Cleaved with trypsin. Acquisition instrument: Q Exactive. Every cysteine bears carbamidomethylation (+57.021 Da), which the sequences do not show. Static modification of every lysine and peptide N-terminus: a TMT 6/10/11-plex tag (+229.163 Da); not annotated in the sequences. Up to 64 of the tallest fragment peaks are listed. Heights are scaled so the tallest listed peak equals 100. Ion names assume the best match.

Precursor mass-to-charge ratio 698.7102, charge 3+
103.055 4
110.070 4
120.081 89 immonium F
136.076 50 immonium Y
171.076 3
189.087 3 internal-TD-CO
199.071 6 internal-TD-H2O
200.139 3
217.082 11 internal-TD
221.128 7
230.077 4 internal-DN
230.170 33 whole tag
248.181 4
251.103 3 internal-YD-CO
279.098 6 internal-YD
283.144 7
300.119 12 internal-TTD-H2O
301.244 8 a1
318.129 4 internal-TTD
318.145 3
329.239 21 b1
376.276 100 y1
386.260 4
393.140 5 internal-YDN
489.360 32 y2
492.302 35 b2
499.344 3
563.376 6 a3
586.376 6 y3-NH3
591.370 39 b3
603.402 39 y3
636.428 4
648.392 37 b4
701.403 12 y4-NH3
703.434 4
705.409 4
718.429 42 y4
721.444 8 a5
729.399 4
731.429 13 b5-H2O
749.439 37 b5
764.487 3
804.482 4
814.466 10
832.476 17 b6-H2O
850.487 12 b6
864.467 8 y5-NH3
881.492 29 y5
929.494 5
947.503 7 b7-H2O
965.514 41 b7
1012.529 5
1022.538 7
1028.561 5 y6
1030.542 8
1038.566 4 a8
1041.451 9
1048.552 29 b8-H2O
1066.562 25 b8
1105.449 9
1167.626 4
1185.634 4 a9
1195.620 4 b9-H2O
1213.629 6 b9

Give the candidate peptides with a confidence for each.
VYVGTTDTFYDNIK (prob. 99%)

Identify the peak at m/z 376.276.
m/z 376.276 is y1: the last residue (K), charge 1+.